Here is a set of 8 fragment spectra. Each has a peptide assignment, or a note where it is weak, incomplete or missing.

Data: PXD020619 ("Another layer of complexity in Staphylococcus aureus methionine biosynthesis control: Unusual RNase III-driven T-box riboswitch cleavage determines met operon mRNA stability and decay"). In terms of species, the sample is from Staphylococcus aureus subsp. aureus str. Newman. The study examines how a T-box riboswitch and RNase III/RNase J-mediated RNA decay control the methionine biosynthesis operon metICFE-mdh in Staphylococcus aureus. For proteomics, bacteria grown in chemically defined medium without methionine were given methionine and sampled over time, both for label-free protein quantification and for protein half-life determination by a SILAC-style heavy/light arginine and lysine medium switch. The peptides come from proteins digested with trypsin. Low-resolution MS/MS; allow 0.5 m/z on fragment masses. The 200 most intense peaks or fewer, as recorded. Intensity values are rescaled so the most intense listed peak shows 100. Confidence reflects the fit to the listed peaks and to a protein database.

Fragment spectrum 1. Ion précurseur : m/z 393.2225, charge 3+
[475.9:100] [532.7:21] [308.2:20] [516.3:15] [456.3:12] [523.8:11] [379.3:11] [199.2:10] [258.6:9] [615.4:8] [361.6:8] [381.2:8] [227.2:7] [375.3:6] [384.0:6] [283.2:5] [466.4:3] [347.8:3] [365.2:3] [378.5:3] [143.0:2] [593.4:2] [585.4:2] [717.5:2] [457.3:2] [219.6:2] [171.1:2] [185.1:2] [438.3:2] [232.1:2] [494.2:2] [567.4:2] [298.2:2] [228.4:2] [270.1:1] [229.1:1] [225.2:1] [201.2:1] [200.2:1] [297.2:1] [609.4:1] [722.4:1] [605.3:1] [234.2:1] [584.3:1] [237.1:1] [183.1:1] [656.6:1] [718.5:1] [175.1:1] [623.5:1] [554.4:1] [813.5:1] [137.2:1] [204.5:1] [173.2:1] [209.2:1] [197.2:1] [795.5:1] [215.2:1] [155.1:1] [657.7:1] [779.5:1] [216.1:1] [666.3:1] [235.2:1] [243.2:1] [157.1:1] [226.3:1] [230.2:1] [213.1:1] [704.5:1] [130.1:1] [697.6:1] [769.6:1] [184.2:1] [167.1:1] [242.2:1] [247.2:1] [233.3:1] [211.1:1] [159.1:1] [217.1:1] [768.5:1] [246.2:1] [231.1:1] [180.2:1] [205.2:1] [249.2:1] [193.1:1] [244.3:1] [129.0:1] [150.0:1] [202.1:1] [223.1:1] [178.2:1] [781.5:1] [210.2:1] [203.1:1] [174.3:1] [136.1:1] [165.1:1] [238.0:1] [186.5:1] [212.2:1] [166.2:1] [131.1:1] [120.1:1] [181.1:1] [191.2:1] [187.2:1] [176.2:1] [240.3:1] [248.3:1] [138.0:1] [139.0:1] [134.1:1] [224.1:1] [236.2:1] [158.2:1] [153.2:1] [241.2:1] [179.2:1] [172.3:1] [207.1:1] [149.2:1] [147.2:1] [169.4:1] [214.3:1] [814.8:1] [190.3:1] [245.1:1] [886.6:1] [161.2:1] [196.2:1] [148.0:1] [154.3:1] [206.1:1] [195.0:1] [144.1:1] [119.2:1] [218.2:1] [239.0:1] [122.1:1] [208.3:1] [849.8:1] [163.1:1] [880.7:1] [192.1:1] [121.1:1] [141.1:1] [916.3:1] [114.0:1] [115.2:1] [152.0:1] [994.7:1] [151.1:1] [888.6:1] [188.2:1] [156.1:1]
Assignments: y4 at 456.3 | y5 +E at 585.4 | y9²⁺ at 532.7 | b3 +LDK[+8.0142] at 365.2 | b5 +EV at 593.4 | b6²⁺ +E at 361.6 | y9-H2O²⁺ at 523.8 | y4 iso1 at 457.3
Best hit: LDK[+8.0142]EVEGTIR[+10.0083] - firm
Chemical formula: C37[13C]12H86N8[15N]6O18; Calculated monoisotopic mass: 1176.6469 Da; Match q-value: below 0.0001; Source protein: Large ribosomal subunit protein bL9 (rplI, A6QD54); Residues: 133-142; Order not shown by the fragments: D2-K3, E4-V5, G7-R10

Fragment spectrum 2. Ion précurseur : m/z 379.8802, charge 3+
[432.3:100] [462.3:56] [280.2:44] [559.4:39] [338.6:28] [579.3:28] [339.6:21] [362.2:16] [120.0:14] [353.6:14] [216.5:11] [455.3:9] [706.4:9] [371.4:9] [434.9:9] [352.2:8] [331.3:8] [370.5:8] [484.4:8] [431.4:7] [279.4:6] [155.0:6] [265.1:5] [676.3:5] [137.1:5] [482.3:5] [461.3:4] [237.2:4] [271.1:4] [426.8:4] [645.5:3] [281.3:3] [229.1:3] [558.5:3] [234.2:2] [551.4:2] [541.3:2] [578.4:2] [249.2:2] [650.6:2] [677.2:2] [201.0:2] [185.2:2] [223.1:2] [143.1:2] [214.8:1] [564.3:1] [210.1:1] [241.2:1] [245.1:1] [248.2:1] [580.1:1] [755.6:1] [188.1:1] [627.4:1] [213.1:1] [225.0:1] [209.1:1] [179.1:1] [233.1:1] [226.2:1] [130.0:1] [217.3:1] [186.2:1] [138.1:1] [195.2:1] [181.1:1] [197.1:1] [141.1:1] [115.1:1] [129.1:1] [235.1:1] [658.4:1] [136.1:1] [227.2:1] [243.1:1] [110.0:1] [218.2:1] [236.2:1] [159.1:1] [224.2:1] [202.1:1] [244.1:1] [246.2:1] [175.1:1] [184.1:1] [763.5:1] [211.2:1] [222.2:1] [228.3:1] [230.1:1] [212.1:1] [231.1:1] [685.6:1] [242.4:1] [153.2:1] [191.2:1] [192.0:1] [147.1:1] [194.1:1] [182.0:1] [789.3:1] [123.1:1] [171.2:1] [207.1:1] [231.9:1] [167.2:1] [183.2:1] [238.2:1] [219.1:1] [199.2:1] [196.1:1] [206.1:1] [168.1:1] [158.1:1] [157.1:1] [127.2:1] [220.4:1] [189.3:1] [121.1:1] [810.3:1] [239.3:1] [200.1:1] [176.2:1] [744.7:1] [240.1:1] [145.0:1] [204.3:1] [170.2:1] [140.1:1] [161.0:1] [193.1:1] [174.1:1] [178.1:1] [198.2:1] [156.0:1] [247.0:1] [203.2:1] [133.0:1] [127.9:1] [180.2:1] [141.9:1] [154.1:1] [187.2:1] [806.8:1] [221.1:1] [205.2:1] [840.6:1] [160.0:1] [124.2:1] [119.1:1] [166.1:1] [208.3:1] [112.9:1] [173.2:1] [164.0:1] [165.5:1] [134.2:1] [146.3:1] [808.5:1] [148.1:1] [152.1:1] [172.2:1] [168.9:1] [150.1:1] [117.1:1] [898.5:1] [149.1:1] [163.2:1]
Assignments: y1 +K[+8.0142] at 155.0 | y4 +GGY at 432.3 | y5 +F at 579.3 | y6 +P at 676.3 | y6²⁺ at 338.6 | b2 +K[+8.0142]P at 234.2 | b4 +DL at 462.3 | b5 +P at 559.4 | b5²⁺ at 280.2 | b6 +F at 706.4 | b6²⁺ at 353.6 | y1-H2O at 137.1 | b3-H2O at 331.3 | b5-H2O at 541.3 | imm F at 120.0 | y6 iso1 at 677.2
Best hit: K[+8.0142]PDLPFGGYK[+8.0142] - firm
Chemical formula: C42[13C]12H80N8[15N]4O14; Calculated monoisotopic mass: 1136.6201 Da; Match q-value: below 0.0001; Source protein: Putative aldehyde dehydrogenase (SAV2122, Q99SD6); Residues: 439-448; Order not shown by the fragments: K1-P2, D3-L4, G7-Y9

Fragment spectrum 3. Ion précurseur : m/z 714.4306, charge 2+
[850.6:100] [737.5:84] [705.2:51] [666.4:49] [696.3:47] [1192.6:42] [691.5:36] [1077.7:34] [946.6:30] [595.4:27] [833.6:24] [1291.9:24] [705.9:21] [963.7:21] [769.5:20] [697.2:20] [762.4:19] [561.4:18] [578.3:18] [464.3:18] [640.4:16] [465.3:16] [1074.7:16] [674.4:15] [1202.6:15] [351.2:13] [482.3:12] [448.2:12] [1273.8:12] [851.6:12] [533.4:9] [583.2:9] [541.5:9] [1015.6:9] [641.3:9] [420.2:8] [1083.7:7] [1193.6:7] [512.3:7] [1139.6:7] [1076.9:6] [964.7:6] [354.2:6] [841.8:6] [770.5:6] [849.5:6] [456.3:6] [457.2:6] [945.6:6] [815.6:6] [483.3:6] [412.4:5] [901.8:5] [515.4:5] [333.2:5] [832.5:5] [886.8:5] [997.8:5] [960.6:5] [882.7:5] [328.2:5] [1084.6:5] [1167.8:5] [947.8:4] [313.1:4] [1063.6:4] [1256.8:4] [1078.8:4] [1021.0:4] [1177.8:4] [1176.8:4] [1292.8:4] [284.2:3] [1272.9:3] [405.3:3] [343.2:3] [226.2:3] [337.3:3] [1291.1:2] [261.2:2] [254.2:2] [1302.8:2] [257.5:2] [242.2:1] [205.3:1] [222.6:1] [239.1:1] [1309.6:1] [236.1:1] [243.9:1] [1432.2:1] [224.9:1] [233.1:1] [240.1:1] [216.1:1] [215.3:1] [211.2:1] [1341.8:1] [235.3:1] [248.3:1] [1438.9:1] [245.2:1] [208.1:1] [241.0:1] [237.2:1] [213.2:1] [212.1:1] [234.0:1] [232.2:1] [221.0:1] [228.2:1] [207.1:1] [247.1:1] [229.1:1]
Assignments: y2 +AK[+8.0142] at 226.2 | y3 +Q at 354.2 | y4 +Q at 482.3 | y5 +I at 595.4 | y6 +A at 666.4 | y7 +A at 737.5 | y8 +L at 850.6 | y9 +L at 963.7 | y10 +N at 1077.7 | y11 +D at 1192.6 | y12 +V at 1291.9 | b3 +K[+8.0142]VD at 351.2 | b5 +NL at 578.3 | b6 +L at 691.5 | b7 +A at 762.4 | b8 +A at 833.6 | b9 +I at 946.6 | b10 +Q at 1074.7 | b11 +Q at 1202.6 | b12 +A at 1273.8 | y3-NH3 at 337.3 | y4-H2O at 464.3 | y8-H2O at 832.5 | y9-H2O at 945.6 | b3-H2O at 333.2 | b4-NH3 at 448.2 | b5-NH3 at 561.4 | b6-NH3 at 674.4 | b8-H2O at 815.6 | b12-NH3 at 1256.8 | precursor-H2O²⁺ at 705.2 | y8 iso1 at 851.6 | b9 iso1 at 947.8 | y9 iso1 at 964.7 | y10 iso1 at 1078.8 | y11 iso1 at 1193.6 | y12 iso1 at 1292.8
Best hit: K[+8.0142]VDNLLAAIQQAK[+8.0142] - firm
Chemical formula: C50[13C]12H110N14[15N]4O19; Calculated monoisotopic mass: 1426.8479 Da; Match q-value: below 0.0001; Source protein: DNA ligase (ligA, A6QID2); Residues: 484-496; Order not shown by the fragments: none

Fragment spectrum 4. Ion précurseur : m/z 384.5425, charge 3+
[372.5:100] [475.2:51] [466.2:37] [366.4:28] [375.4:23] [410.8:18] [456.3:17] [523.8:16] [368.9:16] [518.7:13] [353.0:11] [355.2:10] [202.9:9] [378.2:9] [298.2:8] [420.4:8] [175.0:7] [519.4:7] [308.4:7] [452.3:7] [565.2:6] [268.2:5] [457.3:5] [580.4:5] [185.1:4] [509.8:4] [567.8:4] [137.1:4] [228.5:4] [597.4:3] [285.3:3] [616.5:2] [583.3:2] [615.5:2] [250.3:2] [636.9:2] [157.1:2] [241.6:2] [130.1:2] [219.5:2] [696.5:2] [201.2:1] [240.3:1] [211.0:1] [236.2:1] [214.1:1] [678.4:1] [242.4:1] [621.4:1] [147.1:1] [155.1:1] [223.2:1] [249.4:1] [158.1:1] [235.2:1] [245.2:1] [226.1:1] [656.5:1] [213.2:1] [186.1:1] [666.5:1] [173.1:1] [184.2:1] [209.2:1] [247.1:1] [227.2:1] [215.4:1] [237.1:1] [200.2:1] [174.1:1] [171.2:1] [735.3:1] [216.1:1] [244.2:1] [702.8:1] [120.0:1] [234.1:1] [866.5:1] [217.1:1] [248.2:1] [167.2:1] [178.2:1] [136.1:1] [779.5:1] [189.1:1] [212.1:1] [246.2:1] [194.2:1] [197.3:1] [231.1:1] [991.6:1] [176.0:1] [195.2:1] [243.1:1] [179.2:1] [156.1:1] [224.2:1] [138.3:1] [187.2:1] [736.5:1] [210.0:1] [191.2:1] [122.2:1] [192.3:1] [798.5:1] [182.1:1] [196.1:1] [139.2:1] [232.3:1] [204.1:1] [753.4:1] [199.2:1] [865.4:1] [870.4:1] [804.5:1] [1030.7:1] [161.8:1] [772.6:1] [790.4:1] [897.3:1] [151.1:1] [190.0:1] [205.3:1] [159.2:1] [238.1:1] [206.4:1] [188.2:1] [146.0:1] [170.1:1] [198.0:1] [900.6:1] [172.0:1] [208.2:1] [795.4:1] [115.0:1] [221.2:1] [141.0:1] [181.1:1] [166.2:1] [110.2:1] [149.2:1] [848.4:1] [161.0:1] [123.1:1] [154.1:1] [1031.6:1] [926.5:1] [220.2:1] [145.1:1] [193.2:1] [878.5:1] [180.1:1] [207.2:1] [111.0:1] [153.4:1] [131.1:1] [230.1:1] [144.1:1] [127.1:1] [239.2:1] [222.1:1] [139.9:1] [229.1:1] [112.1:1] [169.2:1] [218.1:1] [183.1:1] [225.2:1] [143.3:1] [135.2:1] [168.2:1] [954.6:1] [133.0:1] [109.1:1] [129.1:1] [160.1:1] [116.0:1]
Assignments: y2 +IK[+8.0142] at 268.2 | y3 +S at 355.2 | y4 +T at 456.3 | y5²⁺ +L at 285.3 | y6²⁺ +K[+8.0142] at 353.0 | y7²⁺ +D at 410.8 | y8²⁺ +E at 475.2 | y9²⁺ +S at 518.7 | b2 +DS at 202.9 | b5 +EDK[+8.0142] at 583.3 | y1-H2O at 137.1 | y2-H2O at 250.3 | y8-H2O²⁺ at 466.2 | y9-H2O²⁺ at 509.8 | b2-H2O at 185.1 | b5-H2O at 565.2 | a2 at 175.0 | y4 iso1 at 457.3
Best hit: DSEDK[+8.0142]LTSIK[+8.0142] - firm
Chemical formula: C35[13C]12H82N8[15N]4O20; Calculated monoisotopic mass: 1150.6052 Da; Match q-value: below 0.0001; Source protein: Polyribonucleotide nucleotidyltransferase (NWMN_0470, A0A0H3K746); Residues: 110-119; Order not shown by the fragments: I9-K10

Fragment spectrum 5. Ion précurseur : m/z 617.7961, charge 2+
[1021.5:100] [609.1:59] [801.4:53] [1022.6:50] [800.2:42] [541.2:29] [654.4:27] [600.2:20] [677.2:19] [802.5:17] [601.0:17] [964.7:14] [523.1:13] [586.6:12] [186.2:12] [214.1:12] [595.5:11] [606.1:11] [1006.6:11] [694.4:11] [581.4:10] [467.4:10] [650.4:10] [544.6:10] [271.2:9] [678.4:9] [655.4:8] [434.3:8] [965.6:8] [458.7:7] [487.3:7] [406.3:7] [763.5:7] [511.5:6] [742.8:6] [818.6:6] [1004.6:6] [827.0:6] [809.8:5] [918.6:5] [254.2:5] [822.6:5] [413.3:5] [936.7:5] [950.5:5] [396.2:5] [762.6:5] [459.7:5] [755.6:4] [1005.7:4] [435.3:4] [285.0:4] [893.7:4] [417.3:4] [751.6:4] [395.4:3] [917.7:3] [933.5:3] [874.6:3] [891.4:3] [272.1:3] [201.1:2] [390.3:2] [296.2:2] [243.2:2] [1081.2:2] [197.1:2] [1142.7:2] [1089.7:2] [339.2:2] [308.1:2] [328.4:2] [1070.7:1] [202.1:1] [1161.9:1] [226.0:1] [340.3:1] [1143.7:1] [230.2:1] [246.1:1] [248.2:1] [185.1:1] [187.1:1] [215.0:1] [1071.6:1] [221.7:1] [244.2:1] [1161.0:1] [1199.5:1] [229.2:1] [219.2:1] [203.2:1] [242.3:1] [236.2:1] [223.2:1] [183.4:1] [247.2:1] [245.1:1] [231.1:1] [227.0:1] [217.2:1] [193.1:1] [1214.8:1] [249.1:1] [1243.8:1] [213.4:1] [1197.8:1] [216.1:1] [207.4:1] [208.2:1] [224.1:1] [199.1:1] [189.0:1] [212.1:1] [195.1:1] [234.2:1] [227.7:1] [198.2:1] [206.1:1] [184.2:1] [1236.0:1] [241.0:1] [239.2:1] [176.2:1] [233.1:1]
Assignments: y2 +HE at 285.0 | y3 +Q at 413.3 | y4 +Q at 541.2 | y5 +L at 654.4 | y6 +F at 801.4 | y7 +Y at 964.7 | y8 +G at 1021.5 | y8²⁺ at 511.5 | b2 +[+57.0215]-GV at 214.1 | b3 +G at 271.2 | b4 +Y at 434.3 | b5 +F at 581.4 | b6 +L at 694.4 | b7 +Q at 822.6 | b8 +Q at 950.5 | b9²⁺ +H at 544.6 | y3-NH3 at 396.2 | b3-NH3 at 254.2 | b8-NH3 at 933.5 | a2 at 186.2 | a4 at 406.3 | precursor-H2O²⁺ at 609.1 | y5 iso1 at 655.4 | y6 iso1 at 802.5 | y7 iso1 at 965.6 | y8 iso1 at 1022.6
Best hit: [+57.0215]-GVGYFLQQHE - tentative

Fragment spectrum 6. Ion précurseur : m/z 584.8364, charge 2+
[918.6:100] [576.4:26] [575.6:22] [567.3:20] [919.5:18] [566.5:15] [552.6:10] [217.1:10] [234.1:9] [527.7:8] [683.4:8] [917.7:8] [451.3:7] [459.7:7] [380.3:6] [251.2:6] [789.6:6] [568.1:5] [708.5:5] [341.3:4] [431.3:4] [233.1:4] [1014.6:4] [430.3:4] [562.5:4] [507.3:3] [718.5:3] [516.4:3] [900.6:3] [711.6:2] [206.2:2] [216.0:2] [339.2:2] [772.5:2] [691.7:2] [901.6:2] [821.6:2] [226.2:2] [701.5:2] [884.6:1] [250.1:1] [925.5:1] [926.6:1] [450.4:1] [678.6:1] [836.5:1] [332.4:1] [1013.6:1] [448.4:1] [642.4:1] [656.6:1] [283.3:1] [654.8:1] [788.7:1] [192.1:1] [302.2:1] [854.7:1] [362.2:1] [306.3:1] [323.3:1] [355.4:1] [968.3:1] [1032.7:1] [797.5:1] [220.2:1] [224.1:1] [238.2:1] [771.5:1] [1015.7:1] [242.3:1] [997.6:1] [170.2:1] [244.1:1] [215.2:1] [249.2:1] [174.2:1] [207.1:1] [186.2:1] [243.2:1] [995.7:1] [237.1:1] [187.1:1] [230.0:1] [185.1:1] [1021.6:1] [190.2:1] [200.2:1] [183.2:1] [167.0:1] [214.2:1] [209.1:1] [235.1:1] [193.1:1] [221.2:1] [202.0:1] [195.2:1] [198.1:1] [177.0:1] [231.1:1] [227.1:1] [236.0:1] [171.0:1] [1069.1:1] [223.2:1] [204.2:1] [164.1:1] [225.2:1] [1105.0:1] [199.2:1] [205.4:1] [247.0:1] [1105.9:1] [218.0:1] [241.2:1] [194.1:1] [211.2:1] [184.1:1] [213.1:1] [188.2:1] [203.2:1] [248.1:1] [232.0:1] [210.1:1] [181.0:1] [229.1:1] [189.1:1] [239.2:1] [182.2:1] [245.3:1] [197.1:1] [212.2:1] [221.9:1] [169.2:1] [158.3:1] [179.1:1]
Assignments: y3 +PQK[+8.0142] at 380.3 | y4 +A at 451.3 | y6 +QE at 708.5 | y8 +PL at 918.6 | y8²⁺ at 459.7 | y9²⁺ +K[+8.0142] at 527.7 | b2 +NK[+8.0142] at 251.2 | b6 at 718.5 | b7 +A at 789.6 | b9 +PQ at 1014.6 | y5-H2O at 562.5 | y8-H2O at 900.6 | b2-H2O at 233.1 | b2-NH3 at 234.1 | precursor-H2O²⁺ at 575.6 | y8-H2O iso1 at 901.6 | y8 iso1 at 919.5 | b9 iso1 at 1015.7
Best hit: NK[+8.0142]PLQEAPQK[+8.0142] - firm
Chemical formula: C38[13C]12H85N11[15N]4O16; Calculated monoisotopic mass: 1167.6583 Da; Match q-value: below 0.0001; Source protein: Peptidase M16 family protein (NWMN_1188, A0A0H3K8A8); Residues: 265-274; Order not shown by the fragments: P3-L4, Q5-E6, P8-Q9

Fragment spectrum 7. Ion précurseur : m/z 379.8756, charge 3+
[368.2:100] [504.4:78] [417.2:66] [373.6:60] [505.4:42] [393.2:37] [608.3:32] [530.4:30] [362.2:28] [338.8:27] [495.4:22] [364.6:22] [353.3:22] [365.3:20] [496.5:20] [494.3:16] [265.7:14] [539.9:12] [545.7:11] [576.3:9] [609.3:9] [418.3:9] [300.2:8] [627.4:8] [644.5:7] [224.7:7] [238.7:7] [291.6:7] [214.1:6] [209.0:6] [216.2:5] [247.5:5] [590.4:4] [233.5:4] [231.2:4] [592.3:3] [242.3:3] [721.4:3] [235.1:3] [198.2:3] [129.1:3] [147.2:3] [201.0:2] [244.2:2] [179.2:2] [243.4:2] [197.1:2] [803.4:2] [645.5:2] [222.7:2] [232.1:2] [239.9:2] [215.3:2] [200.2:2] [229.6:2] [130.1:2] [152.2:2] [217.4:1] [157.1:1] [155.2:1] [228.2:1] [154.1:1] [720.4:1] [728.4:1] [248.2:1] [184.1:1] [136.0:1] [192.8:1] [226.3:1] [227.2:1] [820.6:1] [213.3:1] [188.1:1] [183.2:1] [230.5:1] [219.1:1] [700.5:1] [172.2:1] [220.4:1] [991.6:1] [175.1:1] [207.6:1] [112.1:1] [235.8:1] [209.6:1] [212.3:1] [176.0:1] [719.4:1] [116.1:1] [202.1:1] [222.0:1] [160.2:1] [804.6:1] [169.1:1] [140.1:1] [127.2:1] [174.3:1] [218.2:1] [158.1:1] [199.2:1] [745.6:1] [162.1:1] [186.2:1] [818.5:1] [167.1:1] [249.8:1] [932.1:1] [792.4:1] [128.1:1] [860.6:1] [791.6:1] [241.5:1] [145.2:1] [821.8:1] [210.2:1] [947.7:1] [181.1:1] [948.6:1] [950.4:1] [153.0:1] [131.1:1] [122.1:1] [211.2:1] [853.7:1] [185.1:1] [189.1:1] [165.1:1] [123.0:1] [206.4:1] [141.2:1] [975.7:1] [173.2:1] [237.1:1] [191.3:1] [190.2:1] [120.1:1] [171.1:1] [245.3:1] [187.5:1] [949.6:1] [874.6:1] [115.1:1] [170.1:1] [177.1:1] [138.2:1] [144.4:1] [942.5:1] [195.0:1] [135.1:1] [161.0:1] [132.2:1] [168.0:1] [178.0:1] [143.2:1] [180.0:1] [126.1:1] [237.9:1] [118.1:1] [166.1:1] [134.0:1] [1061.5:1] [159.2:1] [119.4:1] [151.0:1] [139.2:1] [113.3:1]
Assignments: y3 +FDK[+8.0142] at 417.2 | y4 +I at 530.4 | y4²⁺ at 265.7 | y9²⁺ at 504.4 | b3 +EK[+8.0142]V at 365.3 | b6 +GDA at 608.3 | b7 +I at 721.4 | b6-H2O at 590.4 | precursor-H2O³⁺ at 373.6 | y3 iso1 at 418.3 | b6 iso1 at 609.3
Best hit: EK[+8.0142]VGDAIFDK[+8.0142] - good
Chemical formula: C38[13C]12H80N8[15N]4O17; Calculated monoisotopic mass: 1136.6048 Da; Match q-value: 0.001; Order not shown by the fragments: K2-V3, G4-A6, F8-K10

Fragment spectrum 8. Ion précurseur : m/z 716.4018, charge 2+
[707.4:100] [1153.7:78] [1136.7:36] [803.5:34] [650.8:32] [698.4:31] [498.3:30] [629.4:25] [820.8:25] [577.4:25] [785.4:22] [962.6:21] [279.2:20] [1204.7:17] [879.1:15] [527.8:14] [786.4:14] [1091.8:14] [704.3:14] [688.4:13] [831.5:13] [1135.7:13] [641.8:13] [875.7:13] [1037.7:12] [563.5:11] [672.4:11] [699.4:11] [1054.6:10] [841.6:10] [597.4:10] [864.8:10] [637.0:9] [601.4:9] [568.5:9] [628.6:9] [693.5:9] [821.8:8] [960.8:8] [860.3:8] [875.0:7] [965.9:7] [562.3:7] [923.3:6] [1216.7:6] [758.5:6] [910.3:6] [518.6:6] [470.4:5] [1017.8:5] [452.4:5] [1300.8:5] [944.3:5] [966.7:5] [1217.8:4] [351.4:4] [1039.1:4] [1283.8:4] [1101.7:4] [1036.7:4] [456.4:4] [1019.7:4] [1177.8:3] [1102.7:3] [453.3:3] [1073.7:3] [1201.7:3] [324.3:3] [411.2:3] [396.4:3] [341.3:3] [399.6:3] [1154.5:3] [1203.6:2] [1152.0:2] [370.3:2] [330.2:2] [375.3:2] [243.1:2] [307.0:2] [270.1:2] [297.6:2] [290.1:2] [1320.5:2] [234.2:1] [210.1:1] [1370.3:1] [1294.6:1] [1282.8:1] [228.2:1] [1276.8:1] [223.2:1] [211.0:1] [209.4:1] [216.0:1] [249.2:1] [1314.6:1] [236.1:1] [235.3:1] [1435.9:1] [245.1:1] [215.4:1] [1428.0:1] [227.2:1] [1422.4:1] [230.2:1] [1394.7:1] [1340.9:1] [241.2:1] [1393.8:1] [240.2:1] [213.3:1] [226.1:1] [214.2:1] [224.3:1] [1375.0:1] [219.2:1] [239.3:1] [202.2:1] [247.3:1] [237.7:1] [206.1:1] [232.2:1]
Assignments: y2 +FL at 279.2 | y5 +K[+8.0142]DV at 629.4 | y7 +FV at 875.7 | y8 +S at 962.6 | y9 +E at 1091.8 | y10 +L at 1204.7 | b3 +QVL at 341.3 | b4 +E at 470.4 | b6 +SF at 704.3 | b7 +V at 803.5 | b9 +K[+8.0142]D at 1054.6 | b10 +V at 1153.7 | b10²⁺ at 577.4 | b11 +F at 1300.8 | b11²⁺ at 650.8 | y9-H2O at 1073.7 | b3-NH3 at 324.3 | b4-H2O at 452.4 | b7-H2O at 785.4 | b9-H2O at 1036.7 | b9-NH3 at 1037.7 | b10-H2O at 1135.7 | b10-NH3 at 1136.7 | b11-NH3 at 1283.8 | precursor-H2O²⁺ at 707.4 | b7-H2O iso1 at 786.4 | b10 iso1 at 1154.5
Best hit: QVLESFVK[+8.0142]DVFL - firm
Chemical formula: C62[13C]6H106N12[15N]2O19; Calculated monoisotopic mass: 1430.7901 Da; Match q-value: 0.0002; Source protein: LysR family regulatory protein (NWMN_0035, A0A0H3KD85); Residues: 275-286; Order not shown by the fragments: Q1-V2, K8-D9